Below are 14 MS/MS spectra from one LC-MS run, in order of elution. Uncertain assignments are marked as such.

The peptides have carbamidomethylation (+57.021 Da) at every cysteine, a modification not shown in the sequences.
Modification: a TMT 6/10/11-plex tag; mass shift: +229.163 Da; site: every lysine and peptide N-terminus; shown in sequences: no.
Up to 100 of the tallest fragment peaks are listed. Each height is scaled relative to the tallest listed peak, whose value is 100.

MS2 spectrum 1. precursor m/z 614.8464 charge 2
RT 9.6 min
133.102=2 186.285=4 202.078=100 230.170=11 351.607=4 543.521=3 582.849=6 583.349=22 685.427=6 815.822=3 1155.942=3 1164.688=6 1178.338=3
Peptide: none found

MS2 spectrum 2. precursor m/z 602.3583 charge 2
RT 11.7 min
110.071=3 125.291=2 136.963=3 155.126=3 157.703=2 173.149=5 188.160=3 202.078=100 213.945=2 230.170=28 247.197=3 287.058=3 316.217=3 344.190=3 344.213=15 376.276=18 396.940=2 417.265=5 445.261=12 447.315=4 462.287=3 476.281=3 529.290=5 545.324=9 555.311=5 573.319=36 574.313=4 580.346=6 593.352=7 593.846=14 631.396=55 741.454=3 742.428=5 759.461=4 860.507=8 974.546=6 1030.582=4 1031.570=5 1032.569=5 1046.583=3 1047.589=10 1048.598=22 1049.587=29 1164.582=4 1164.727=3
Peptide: NTQPSAK, fair
Peak annotations:
m/z 376.276: y1
m/z 447.315: y2
m/z 631.396: y4
m/z 759.461: y5
m/z 860.507: y6
m/z 344.213: b1
m/z 445.261: b2
m/z 573.319: b3
m/z 741.454: y5-18
m/z 742.428: y5-17
m/z 555.311: b3-18
m/z 316.217: a1
m/z 417.265: a2
m/z 545.324: a3
m/z 593.352: prec-18^2+
m/z 593.846: prec-17^2+
m/z 230.170: tag ion

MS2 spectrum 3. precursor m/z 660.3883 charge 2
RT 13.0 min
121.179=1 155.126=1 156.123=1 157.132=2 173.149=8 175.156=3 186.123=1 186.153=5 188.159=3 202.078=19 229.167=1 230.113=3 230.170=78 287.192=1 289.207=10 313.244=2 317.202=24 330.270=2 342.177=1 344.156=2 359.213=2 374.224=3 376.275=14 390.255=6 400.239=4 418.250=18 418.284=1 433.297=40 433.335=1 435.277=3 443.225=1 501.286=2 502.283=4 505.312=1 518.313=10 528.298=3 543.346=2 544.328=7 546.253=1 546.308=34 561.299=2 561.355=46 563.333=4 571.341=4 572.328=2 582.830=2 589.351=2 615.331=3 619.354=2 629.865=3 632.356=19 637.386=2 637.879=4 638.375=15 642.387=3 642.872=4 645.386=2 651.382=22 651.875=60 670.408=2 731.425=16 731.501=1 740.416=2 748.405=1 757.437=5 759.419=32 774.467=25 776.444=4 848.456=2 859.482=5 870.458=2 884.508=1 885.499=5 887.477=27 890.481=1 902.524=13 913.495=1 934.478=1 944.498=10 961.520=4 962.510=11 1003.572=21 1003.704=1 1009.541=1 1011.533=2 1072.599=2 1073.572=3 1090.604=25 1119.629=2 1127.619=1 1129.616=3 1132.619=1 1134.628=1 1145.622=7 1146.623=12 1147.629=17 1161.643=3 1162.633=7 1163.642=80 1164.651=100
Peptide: STQNVQGK, good
Formula: C50[13C]8H100N14[15N]2O18 | Calculated mass: 1318.7611 Da | Mass error: +0.7 ppm
Peak annotations:
m/z 376.275: y1
m/z 433.297: y2
m/z 561.355: y3
m/z 774.467: y5
m/z 902.524: y6
m/z 1003.572: y7
m/z 317.202: b1
m/z 418.250: b2
m/z 546.308: b3
m/z 759.419: b5
m/z 887.477: b6
m/z 944.498: b7
m/z 543.346: y3-18
m/z 544.328: y3-17
m/z 757.437: y5-17
m/z 885.499: y6-17
m/z 400.239: b2-18
m/z 528.298: b3-18
m/z 870.458: b6-17
m/z 289.207: a1
m/z 390.255: a2
m/z 518.313: a3
m/z 731.425: a5
m/z 859.482: a6
m/z 651.382: prec-18^2+
m/z 651.875: prec-17^2+
m/z 230.113: internal TQ
m/z 342.177: internal QNV
m/z 344.156: internal TQN
m/z 443.225: internal TQNV
m/z 230.170: tag ion

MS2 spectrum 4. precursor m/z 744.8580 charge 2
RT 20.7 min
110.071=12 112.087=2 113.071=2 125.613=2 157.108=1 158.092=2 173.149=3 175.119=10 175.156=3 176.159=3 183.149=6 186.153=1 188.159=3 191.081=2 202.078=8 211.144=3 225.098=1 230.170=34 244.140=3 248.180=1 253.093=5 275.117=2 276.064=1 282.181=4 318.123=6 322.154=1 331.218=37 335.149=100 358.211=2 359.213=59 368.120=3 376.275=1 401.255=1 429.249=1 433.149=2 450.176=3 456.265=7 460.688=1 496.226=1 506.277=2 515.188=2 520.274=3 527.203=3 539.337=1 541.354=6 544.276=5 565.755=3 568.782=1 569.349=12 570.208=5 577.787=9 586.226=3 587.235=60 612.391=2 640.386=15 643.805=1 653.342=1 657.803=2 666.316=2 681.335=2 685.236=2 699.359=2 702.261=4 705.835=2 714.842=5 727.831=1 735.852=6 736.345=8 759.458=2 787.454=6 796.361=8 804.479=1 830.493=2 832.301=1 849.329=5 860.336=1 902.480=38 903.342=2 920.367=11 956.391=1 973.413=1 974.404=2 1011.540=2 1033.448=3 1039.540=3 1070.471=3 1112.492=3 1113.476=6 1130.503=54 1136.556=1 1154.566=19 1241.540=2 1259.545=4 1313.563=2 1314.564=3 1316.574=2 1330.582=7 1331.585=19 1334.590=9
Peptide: EPIAFDHDCR, firm
Formula: C61[13C]4H98N17[15N]O20S | Calculated mass: 1487.7030 Da | Mass error: -1.0 ppm
Peak annotations:
m/z 175.119: y1
m/z 335.149: y2
m/z 450.176: y3
m/z 587.235: y4
m/z 702.261: y5
m/z 849.329: y6
m/z 920.367: y7
m/z 460.688: y7^2+
m/z 1033.448: y8
m/z 1130.503: y9
m/z 565.755: y9^2+
m/z 359.213: b1
m/z 456.265: b2
m/z 569.349: b3
m/z 640.386: b4
m/z 787.454: b5
m/z 902.480: b6
m/z 1039.540: b7
m/z 520.274: b7^2+
m/z 1154.566: b8
m/z 577.787: b8^2+
m/z 657.803: b9^2+
m/z 157.108: y1-18
m/z 158.092: y1-17
m/z 318.123: y2-17
m/z 433.149: y3-17
m/z 570.208: y4-17
m/z 685.236: y5-17
m/z 832.301: y6-17
m/z 903.342: y7-17
m/z 1112.492: y9-18
m/z 1113.476: y9-17
m/z 1136.556: b8-18
m/z 568.782: b8-18^2+
m/z 331.218: a1
m/z 541.354: a3
m/z 612.391: a4
m/z 759.458: a5
m/z 1011.540: a7
m/z 735.852: prec-18^2+
m/z 736.345: prec-17^2+
m/z 183.149: internal PI-28
m/z 211.144: internal PI
m/z 225.098: internal DH-28
m/z 253.093: internal DH
m/z 276.064: internal DC
m/z 282.181: internal PIA
m/z 368.120: internal DHD
m/z 429.249: internal PIAF
m/z 515.188: internal FDHD
m/z 544.276: internal PIAFD
m/z 681.335: internal PIAFDH
m/z 110.071: imm(H)
m/z 112.087: imm(R-17)
m/z 230.170: tag ion

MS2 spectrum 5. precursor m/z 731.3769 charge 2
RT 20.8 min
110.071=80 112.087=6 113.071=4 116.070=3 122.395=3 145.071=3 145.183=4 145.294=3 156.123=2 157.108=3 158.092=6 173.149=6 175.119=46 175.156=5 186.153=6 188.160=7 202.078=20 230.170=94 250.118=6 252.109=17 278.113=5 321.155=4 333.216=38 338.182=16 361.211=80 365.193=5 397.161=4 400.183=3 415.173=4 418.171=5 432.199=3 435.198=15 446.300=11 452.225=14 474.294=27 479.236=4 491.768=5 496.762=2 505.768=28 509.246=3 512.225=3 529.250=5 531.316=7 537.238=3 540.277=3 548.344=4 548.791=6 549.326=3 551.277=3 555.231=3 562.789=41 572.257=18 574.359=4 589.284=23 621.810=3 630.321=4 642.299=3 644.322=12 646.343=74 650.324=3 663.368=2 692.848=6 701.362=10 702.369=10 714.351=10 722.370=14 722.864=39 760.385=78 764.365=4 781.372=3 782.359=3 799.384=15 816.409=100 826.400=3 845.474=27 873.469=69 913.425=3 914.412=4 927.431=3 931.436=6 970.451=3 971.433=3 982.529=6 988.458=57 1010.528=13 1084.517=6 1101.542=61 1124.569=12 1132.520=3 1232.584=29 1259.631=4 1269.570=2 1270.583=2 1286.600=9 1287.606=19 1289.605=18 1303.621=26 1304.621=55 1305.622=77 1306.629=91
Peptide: MIGDNIHNYR, firm
Formula: C60[13C]4H101N18[15N]O18S | Calculated mass: 1460.7397 Da | Mass error: -0.3 ppm
Peak annotations:
m/z 175.119: y1
m/z 338.182: y2
m/z 452.225: y3
m/z 589.284: y4
m/z 702.369: y5
m/z 816.409: y6
m/z 931.436: y7
m/z 988.458: y8
m/z 1101.542: y9
m/z 551.277: y9^2+
m/z 361.211: b1
m/z 474.294: b2
m/z 531.316: b3
m/z 646.343: b4
m/z 760.385: b5
m/z 873.469: b6
m/z 1010.528: b7
m/z 505.768: b7^2+
m/z 1124.569: b8
m/z 562.789: b8^2+
m/z 644.322: b9^2+
m/z 157.108: y1-18
m/z 158.092: y1-17
m/z 321.155: y2-17
m/z 435.198: y3-17
m/z 572.257: y4-17
m/z 799.384: y6-17
m/z 913.425: y7-18
m/z 914.412: y7-17
m/z 970.451: y8-18
m/z 971.433: y8-17
m/z 1084.517: y9-17
m/z 496.762: b7-18^2+
m/z 333.216: a1
m/z 446.300: a2
m/z 845.474: a6
m/z 982.529: a7
m/z 722.370: prec-18^2+
m/z 722.864: prec-17^2+
m/z 250.118: internal NY-28
m/z 252.109: internal HN
m/z 278.113: internal NY
m/z 365.193: internal NIH
m/z 400.183: internal IGDN
m/z 415.173: internal HNY
m/z 479.236: internal NIHN
m/z 110.071: imm(H)
m/z 112.087: imm(R-17)
m/z 230.170: tag ion

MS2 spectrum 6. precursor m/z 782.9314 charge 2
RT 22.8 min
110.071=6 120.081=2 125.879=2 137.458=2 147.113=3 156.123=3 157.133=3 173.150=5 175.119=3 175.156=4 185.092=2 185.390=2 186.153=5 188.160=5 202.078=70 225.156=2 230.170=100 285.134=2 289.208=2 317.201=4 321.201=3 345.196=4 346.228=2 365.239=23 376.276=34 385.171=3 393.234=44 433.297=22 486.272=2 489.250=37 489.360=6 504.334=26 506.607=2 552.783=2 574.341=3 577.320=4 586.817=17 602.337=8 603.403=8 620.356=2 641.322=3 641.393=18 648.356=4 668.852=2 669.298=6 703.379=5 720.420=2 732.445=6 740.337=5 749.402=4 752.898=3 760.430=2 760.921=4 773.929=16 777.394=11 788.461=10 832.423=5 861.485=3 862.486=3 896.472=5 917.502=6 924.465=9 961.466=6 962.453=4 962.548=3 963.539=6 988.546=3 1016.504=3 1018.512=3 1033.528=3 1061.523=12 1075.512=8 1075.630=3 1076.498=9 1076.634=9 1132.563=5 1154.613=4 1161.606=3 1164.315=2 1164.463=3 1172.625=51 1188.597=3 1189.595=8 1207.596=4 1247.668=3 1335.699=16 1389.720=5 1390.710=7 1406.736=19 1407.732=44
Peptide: YPSAEFHAGK, firm
Formula: C67[13C]8H111N15[15N]2O19 | Calculated mass: 1563.8451 Da | Mass error: +2.0 ppm
Peak annotations:
m/z 376.276: y1
m/z 433.297: y2
m/z 504.334: y3
m/z 641.393: y4
m/z 788.461: y5
m/z 917.502: y6
m/z 988.546: y7
m/z 1172.625: y9
m/z 586.817: y9^2+
m/z 393.234: b1
m/z 577.320: b3
m/z 648.356: b4
m/z 777.394: b5
m/z 924.465: b6
m/z 1061.523: b7
m/z 1132.563: b8
m/z 1154.613: y9-18
m/z 365.239: a1
m/z 620.356: a4
m/z 749.402: a5
m/z 896.472: a6
m/z 1033.528: a7
m/z 773.929: prec-18^2+
m/z 385.171: internal PSAE
m/z 669.298: internal PSAEFH
m/z 110.071: imm(H)
m/z 120.081: imm(F)
m/z 230.170: tag ion

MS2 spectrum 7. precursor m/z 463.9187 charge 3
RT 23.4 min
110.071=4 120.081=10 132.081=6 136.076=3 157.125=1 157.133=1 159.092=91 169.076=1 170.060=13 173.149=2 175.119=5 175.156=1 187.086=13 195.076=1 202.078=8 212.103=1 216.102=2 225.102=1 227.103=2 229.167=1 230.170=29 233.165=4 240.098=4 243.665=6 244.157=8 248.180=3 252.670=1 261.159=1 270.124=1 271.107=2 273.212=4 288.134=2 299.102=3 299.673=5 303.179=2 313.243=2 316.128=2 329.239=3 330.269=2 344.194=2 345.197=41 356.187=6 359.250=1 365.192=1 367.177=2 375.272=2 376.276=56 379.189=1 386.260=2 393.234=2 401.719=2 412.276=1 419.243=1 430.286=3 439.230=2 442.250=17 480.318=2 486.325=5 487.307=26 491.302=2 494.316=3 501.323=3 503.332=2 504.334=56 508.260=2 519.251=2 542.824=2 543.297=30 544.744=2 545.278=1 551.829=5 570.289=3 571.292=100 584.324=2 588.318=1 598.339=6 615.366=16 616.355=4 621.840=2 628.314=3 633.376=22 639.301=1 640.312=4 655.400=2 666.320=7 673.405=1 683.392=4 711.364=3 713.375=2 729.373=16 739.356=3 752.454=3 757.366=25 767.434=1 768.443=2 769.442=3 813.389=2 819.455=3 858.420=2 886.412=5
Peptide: DPEWEQK, good
Formula: C57[13C]8H98N12[15N]2O19 | Calculated mass: 1388.7342 Da | Mass error: +0.1 ppm
Peak annotations:
m/z 376.276: y1
m/z 504.334: y2
m/z 252.670: y2^2+
m/z 633.376: y3
m/z 819.455: y4
m/z 345.197: b1
m/z 442.250: b2
m/z 571.292: b3
m/z 757.366: b4
m/z 886.412: b5
m/z 359.250: y1-17
m/z 486.325: y2-18
m/z 487.307: y2-17
m/z 244.157: y2-17^2+
m/z 615.366: y3-18
m/z 616.355: y3-17
m/z 401.719: y4-17^2+
m/z 739.356: b4-18
m/z 543.297: a3
m/z 729.373: a4
m/z 858.420: a5
m/z 227.103: internal PE
m/z 288.134: internal EW-28
m/z 316.128: internal EW
m/z 159.092: imm(W)
m/z 230.170: tag ion

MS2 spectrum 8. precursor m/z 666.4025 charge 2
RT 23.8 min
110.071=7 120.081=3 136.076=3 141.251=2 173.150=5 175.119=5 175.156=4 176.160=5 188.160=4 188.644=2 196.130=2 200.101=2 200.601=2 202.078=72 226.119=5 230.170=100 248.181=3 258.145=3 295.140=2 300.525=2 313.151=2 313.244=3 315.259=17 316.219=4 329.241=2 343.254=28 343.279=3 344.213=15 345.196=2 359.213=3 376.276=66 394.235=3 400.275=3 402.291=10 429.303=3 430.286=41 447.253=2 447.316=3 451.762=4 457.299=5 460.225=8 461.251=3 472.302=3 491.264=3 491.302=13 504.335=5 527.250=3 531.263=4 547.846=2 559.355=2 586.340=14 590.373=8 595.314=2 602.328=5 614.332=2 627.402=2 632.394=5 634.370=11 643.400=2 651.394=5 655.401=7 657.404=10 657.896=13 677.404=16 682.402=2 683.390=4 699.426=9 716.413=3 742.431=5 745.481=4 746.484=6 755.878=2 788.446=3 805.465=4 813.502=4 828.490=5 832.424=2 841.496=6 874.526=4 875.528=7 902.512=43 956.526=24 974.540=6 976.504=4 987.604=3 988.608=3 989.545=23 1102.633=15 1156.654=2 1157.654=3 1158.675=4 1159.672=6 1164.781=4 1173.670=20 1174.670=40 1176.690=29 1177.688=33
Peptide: LSPQSVDK, good
Formula: C53[13C]8H104N12[15N]2O18 | Calculated mass: 1330.7862 Da | Mass error: +3.2 ppm | Protein match: Catalase (EU348_14725, A0A411DPQ6)
Peak annotations:
m/z 376.276: y1
m/z 491.302: y2
m/z 590.373: y3
m/z 677.404: y4
m/z 805.465: y5
m/z 902.512: y6
m/z 451.762: y6^2+
m/z 989.545: y7
m/z 343.254: b1
m/z 430.286: b2
m/z 655.401: b4
m/z 742.431: b5
m/z 841.496: b6
m/z 956.526: b7
m/z 394.235: y5-18^2+
m/z 315.259: a1
m/z 402.291: a2
m/z 627.402: a4
m/z 813.502: a6
m/z 295.140: internal SPQ-18
m/z 313.151: internal SPQ
m/z 527.250: internal PQSVD
m/z 230.170: tag ion

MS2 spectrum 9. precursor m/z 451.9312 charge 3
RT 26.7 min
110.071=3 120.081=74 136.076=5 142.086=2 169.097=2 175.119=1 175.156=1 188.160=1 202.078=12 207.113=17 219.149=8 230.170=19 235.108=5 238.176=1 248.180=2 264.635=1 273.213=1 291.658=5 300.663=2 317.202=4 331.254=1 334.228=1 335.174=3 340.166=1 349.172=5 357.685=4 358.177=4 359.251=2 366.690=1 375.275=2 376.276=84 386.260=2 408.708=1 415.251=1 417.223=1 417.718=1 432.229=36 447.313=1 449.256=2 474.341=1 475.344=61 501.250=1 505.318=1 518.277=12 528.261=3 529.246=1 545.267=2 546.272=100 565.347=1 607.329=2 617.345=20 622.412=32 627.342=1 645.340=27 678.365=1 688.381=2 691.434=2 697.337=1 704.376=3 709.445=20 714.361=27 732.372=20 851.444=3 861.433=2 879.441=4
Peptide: SDNVSFVK, firm
Formula: C55[13C]8H102N12[15N]2O18 | Calculated mass: 1352.7706 Da | Mass error: +0.9 ppm
Peak annotations:
m/z 376.276: y1
m/z 475.344: y2
m/z 238.176: y2^2+
m/z 622.412: y3
m/z 709.445: y4
m/z 317.202: b1
m/z 432.229: b2
m/z 546.272: b3
m/z 645.340: b4
m/z 732.372: b5
m/z 879.441: b6
m/z 359.251: y1-17
m/z 691.434: y4-18
m/z 528.261: b3-18
m/z 529.246: b3-17
m/z 714.361: b5-18
m/z 861.433: b6-18
m/z 518.277: a3
m/z 617.345: a4
m/z 704.376: a5
m/z 851.444: a6
m/z 207.113: internal SF-28
m/z 235.108: internal SF
m/z 120.081: imm(F)
m/z 230.170: tag ion

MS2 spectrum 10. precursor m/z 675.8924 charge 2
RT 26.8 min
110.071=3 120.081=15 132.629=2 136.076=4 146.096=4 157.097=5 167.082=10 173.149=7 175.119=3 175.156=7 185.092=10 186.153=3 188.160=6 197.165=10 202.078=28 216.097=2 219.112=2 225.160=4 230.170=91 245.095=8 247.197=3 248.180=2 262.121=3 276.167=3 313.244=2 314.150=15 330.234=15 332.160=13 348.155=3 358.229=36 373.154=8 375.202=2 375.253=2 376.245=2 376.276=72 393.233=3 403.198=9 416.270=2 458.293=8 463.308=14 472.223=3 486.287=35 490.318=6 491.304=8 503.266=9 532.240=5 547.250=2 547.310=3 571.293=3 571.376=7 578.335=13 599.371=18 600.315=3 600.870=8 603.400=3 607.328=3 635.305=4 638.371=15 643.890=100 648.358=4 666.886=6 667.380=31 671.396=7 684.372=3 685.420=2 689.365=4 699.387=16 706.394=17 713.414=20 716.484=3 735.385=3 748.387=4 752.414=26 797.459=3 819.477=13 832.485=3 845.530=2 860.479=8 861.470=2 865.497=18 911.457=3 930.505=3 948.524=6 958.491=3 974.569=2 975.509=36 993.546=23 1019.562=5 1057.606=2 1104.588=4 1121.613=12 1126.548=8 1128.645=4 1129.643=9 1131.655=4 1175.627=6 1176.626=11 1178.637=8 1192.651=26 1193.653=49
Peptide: QQLNFDK, good
Formula: C55[13C]8H101N13[15N]2O17 | Calculated mass: 1349.7709 Da | Mass error: -0.5 ppm | Protein match: Polyphosphate kinase (ppk1, A0AAD1DWA5)
Peak annotations:
m/z 376.276: y1
m/z 491.304: y2
m/z 638.371: y3
m/z 752.414: y4
m/z 865.497: y5
m/z 358.229: b1
m/z 486.287: b2
m/z 599.371: b3
m/z 713.414: b4
m/z 860.479: b5
m/z 975.509: b6
m/z 735.385: y4-17
m/z 958.491: b6-17
m/z 330.234: a1
m/z 458.293: a2
m/z 571.376: a3
m/z 685.420: a4
m/z 832.485: a5
m/z 666.886: prec-18^2+
m/z 667.380: prec-17^2+
m/z 375.202: internal LNF
m/z 120.081: imm(F)
m/z 230.170: tag ion

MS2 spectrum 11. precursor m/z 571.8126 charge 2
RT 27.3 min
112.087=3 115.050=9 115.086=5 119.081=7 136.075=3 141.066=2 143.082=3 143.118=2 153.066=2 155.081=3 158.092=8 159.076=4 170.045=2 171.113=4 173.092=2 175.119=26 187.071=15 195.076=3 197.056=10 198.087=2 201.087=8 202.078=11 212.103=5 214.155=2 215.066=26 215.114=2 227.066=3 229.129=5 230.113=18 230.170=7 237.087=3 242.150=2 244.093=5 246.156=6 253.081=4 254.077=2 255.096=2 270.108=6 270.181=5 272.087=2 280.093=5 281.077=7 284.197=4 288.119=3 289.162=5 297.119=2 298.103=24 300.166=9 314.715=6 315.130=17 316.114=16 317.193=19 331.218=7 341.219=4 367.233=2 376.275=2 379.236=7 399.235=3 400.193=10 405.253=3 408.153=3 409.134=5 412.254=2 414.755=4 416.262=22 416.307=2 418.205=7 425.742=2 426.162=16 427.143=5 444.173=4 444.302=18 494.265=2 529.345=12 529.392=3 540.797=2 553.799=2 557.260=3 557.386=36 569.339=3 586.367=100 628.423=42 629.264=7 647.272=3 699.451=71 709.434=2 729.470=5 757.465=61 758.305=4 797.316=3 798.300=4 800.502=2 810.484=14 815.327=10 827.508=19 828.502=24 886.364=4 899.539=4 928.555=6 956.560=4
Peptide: unidentified

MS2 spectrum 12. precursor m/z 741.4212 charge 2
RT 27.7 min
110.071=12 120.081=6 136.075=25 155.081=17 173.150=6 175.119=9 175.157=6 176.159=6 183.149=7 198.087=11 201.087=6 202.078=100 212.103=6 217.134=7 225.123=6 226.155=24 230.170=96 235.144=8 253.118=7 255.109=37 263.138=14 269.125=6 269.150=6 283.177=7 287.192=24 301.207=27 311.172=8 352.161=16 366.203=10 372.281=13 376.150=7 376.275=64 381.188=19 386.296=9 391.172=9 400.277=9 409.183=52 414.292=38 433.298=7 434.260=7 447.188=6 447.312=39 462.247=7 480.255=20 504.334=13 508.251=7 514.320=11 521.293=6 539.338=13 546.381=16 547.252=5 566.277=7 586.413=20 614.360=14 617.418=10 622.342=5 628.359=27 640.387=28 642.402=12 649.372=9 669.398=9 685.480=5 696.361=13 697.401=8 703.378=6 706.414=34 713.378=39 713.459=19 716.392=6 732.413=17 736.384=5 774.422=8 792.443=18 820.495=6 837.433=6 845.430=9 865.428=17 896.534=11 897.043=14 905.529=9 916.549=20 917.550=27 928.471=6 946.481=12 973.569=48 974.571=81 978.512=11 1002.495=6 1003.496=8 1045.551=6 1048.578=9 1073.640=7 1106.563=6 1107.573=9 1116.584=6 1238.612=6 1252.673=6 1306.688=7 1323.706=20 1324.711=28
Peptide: GFSTNELQK, good
Formula: C60[13C]8H110N14[15N]2O20 | Calculated mass: 1480.8291 Da | Mass error: -0.9 ppm | Protein match: IS1595-like element ISBbi1 family transposase (EU348_02450, A0A411DI73)
Peak annotations:
m/z 376.275: y1
m/z 504.334: y2
m/z 617.418: y3
m/z 1048.578: y7
m/z 287.192: b1
m/z 434.260: b2
m/z 521.293: b3
m/z 622.342: b4
m/z 736.384: b5
m/z 865.428: b6
m/z 978.512: b7
m/z 1106.563: b8
m/z 837.433: a6
m/z 732.413: prec-18^2+
m/z 120.081: imm(F)
m/z 230.170: tag ion

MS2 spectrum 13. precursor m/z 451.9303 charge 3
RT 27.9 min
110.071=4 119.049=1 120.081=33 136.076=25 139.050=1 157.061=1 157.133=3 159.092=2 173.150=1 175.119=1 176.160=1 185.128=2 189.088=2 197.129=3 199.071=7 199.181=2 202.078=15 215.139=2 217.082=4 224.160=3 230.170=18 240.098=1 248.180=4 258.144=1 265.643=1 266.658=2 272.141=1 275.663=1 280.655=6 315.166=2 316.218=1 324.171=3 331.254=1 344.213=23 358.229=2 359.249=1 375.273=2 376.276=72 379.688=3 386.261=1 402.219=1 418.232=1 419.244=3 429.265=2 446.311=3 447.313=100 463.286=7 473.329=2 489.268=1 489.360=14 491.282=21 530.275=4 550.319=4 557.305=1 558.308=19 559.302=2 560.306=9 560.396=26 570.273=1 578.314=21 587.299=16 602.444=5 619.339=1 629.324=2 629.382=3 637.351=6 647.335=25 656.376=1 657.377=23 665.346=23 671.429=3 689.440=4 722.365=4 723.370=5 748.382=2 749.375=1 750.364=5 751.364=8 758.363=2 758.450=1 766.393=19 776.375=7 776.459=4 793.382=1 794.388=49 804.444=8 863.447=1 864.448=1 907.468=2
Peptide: NFSSELAK, good
Formula: C55[13C]8H102N12[15N]2O18 | Calculated mass: 1352.7706 Da | Mass error: -1.1 ppm | Protein match: Phosphoribosylglycinamide formyltransferase (purN, A0A411DLZ7)
Peak annotations:
m/z 376.276: y1
m/z 447.313: y2
m/z 224.160: y2^2+
m/z 560.396: y3
m/z 689.440: y4
m/z 344.213: b1
m/z 491.282: b2
m/z 578.314: b3
m/z 665.346: b4
m/z 794.388: b5
m/z 907.468: b6
m/z 359.249: y1-17
m/z 671.429: y4-18
m/z 560.306: b3-18
m/z 647.335: b4-18
m/z 776.375: b5-18
m/z 316.218: a1
m/z 463.286: a2
m/z 550.319: a3
m/z 637.351: a4
m/z 766.393: a5
m/z 157.133: internal LA-28
m/z 185.128: internal LA
m/z 189.088: internal SE-28
m/z 199.071: internal SE-18
m/z 217.082: internal SE
m/z 120.081: imm(F)
m/z 230.170: tag ion

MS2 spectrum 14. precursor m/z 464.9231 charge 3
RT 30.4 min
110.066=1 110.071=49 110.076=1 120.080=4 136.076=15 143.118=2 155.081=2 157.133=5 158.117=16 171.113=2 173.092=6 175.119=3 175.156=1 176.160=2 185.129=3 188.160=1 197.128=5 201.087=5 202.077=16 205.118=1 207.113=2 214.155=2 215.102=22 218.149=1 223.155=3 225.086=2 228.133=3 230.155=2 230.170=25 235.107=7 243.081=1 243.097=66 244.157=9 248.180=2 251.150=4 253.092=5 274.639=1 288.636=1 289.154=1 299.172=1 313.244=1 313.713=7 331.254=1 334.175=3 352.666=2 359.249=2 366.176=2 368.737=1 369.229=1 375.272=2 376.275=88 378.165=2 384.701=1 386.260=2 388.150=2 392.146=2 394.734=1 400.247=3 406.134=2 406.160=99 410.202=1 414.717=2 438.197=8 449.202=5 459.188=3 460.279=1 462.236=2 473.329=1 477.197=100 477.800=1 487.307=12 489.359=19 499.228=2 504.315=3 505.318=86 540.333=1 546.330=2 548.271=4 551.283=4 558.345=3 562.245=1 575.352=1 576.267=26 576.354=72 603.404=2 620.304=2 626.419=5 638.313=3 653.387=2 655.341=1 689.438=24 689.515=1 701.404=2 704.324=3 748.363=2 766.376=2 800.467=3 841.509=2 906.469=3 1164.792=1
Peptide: unidentified

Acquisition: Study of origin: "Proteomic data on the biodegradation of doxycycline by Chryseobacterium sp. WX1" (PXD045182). This one is from Chryseobacterium sp. P567. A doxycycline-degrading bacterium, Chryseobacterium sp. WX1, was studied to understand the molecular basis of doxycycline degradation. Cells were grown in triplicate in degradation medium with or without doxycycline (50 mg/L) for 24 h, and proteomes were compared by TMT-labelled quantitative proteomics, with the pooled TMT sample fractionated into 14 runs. Sample details: strain: WX1; material: cells; time: 24 h; medium: doxycycline degradation medium. Enzyme: trypsin. Acquisition: HCD on Orbitrap Exploris 480.